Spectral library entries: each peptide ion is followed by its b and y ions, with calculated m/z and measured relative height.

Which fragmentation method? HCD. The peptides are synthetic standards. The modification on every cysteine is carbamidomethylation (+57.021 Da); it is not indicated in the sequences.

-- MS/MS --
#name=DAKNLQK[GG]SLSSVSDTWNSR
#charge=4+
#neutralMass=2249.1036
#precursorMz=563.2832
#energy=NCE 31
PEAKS
175.1190 (140) <y1+>
187.0713 (80) <b2+>
262.1510 (200) <y2+>
281.6403 (60) <y4++>
315.1663 (80) <b3+>
332.1641 (120) <y5++>
376.1939 (920) <y3+>
429.2092 (90) <b4+>
456.7485 (80) <b7++>
542.2933 (260) <b5+>
562.2732 (1000) <y4+>
563.6198 (60) <b15+++>
600.3226 (150) <b10++>
643.8386 (190) <b11++>
663.3209 (700) <y5+>
670.3519 (350) <b6+>
693.3728 (60) <b12++>
778.3478 (440) <y6+>
794.4023 (170) <b14++>
844.9261 (80) <b15++>
865.3799 (710) <y7+>
912.4897 (120) <b7+>

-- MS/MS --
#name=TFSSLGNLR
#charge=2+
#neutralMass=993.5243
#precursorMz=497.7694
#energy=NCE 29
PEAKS
175.1190 (30) <y1+>
249.1234 (210) <b2+>
336.1554 (30) <b3+>
402.2459 (10) <y3+>
459.2674 (220) <y4+>
572.3515 (100) <y5+>
659.3835 (190) <y6+>
746.4155 (1000) <y7+>
893.4839 (30) <y8+>

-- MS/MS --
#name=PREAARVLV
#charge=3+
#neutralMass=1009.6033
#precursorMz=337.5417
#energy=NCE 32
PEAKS
118.0863 (100) <y1+>
192.1055 (10) <b3++>
227.6241 (10) <b4++>
231.1703 (10) <y2+>
254.1611 (60) <b2+>
341.1932 (1000) <b6++>
383.2037 (30) <b3+>
390.7274 (160) <b7++>
447.2694 (40) <b8++>
454.2408 (30) <b4+>
457.2825 (10) <y8++>
486.3398 (20) <y4+>
525.2780 (60) <b5+>
557.3770 (30) <y5+>
628.4141 (20) <y6+>
780.4475 (20) <b7+>

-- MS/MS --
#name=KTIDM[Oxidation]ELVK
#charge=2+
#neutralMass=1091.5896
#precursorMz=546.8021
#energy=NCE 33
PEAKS
147.1128 (1000) <y1+>
230.1499 (206) <b2+>
246.1812 (471) <y2+>
343.2340 (88) <b3+>
359.2653 (265) <y3+>
367.6731 (88) <b6++>
458.2609 (206) <b4+>
488.3079 (147) <y4+>
605.2963 (88) <b5+>
635.3433 (265) <y5+>
734.3389 (412) <b6+>
750.3702 (382) <y6+>
847.4230 (265) <b7+>
863.4543 (471) <y7+>
946.4914 (176) <b8+>
964.5020 (559) <y8+>

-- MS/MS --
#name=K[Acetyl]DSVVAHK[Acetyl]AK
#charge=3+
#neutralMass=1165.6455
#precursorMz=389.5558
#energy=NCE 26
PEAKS
147.1128 (90) <y1+>
218.1499 (90) <y2+>
263.1608 (400) <y4++>
286.1397 (330) <b2+>
298.6794 (230) <y5++>
348.2136 (400) <y6++>
373.1718 (150) <b3+>
388.2554 (500) <y3+>
397.7478 (210) <y7++>
441.2638 (560) <y8++>
472.2402 (230) <b4+>
475.2587 (70) <b8++>
498.7773 (800) <y9++>
510.7773 (40) <b9++>
525.3143 (660) <y4+>
571.3086 (80) <b5+>
596.3515 (1000) <y5+>
642.3457 (10) <b6+>
695.4199 (780) <y6+>
779.4046 (40) <b7+>
794.4883 (80) <y7+>

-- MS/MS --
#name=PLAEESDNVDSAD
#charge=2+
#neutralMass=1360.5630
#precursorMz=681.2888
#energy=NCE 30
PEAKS
134.0448 (230) <y1+>
205.0819 (580) <y2+>
211.1441 (150) <b2+>
282.1812 (170) <b3+>
292.1139 (130) <y3+>
407.1409 (110) <y4+>
411.2238 (240) <b4+>
540.2664 (410) <b5+>
627.2985 (170) <b6+>
742.3254 (350) <b7+>
856.3683 (1000) <b8+>
955.4367 (400) <b9+>
1070.4636 (280) <b10+>
1157.4957 (50) <b11+>

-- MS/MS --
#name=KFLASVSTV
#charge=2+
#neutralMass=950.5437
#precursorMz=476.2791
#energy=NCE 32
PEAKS
118.0863 (880) <y1+>
219.1339 (1000) <y2+>
276.1707 (80) <b2+>
306.1660 (130) <y3+>
389.2547 (200) <b3+>
460.2918 (240) <b4+>
547.3239 (670) <b5+>
646.3923 (610) <b6+>
733.4243 (310) <b7+>
834.4720 (190) <b8+>

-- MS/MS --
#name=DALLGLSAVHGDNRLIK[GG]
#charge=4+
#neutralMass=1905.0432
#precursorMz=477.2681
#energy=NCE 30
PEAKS
131.0815 (10) <y1++>
187.0713 (540) <b2+>
244.1656 (50) <y3++>
261.1557 (170) <y1+>
300.1554 (490) <b3+>
322.2161 (60) <y4++>
374.2398 (20) <y2+>
413.2395 (60) <b4+>
479.6038 (40) <y12+++>
498.6110 (20) <y13+++>
533.7913 (410) <y8++>
536.3057 (40) <y14+++>
575.2986 (50) <b12++>
583.3254 (120) <y9++>
618.8440 (130) <y10++>
643.4250 (80) <y4+>
662.3600 (710) <y11++>
718.9020 (470) <y12++>
747.4128 (1000) <y13++>
757.4679 (80) <y5+>
803.9548 (120) <y14++>
872.4948 (100) <y6+>
929.5163 (240) <y7+>
1066.5752 (160) <y8+>

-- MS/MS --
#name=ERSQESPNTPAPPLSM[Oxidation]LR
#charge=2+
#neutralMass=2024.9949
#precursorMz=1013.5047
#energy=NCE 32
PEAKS
175.1190 (1000) <y1+>
286.1510 (300) <b2+>
288.2030 (300) <y2+>
373.1830 (200) <b3+>
501.2416 (200) <b4+>
630.2842 (1000) <b5+>
717.3162 (400) <b6+>
829.4600 (500) <y7+>
928.4119 (200) <b8+>
948.9835 (400) <y17++>
997.5499 (400) <y9+>
1029.4596 (400) <b9+>
1197.5494 (1000) <b11+>
1309.6932 (200) <y12+>
1396.7253 (300) <y13+>
1504.7390 (200) <b14+>

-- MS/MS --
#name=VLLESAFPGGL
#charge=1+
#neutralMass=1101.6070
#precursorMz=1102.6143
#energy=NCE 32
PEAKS
132.1019 (10) <y1+>
189.1234 (20) <y2+>
213.1598 (170) <b2+>
246.1448 (50) <y3+>
326.2438 (110) <b3+>
343.1976 (1000) <y4+>
455.2864 (90) <b4+>
490.2660 (420) <y5+>
542.3184 (40) <b5+>
613.3555 (190) <b6+>
760.4240 (40) <b7+>

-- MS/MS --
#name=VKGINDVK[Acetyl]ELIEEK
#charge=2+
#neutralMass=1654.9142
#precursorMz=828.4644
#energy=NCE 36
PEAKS
147.1128 (1000) <y1+>
228.1707 (330) <b2+>
276.1554 (800) <y2+>
405.1980 (360) <y3+>
518.2820 (930) <y4+>
627.3461 (300) <b6+>
631.3661 (390) <y5+>
760.4087 (240) <y6+>
930.5142 (800) <y7+>
1025.5626 (330) <b9+>
1029.5826 (370) <y8+>
1138.6466 (300) <b10+>
1258.6525 (440) <y10+>

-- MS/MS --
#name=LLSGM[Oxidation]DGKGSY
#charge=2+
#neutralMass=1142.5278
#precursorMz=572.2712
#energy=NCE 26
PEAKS
182.0812 (190) <y1+>
227.1754 (780) <b2+>
269.1132 (50) <y2+>
314.2074 (120) <b3+>
326.1347 (30) <y3+>
371.2289 (10) <b4+>
387.1603 (70) <y7++>
415.6711 (40) <y8++>
454.2296 (30) <y4+>
459.1871 (410) <y9++>
481.7342 (50) <b10++>
511.2511 (100) <y5+>
515.7291 (230) <y10++>
518.2643 (20) <b5+>
626.2780 (110) <y6+>
633.2913 (20) <b6+>
773.3134 (50) <y7+>
818.4077 (20) <b8+>
830.3349 (160) <y8+>
875.4291 (20) <b9+>
917.3669 (1000) <y9+>
962.4612 (50) <b10+>
1030.4509 (70) <y10+>

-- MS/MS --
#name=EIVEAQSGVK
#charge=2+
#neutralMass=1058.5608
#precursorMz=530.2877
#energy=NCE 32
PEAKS
147.1128 (80) <y1+>
243.1339 (430) <b2+>
246.1812 (30) <y2+>
303.2027 (110) <y3+>
342.2024 (30) <b3+>
390.2347 (270) <y4+>
409.2243 (100) <y8++>
518.2933 (170) <y5+>
589.3304 (830) <y6+>
718.3730 (1000) <y7+>
817.4414 (790) <y8+>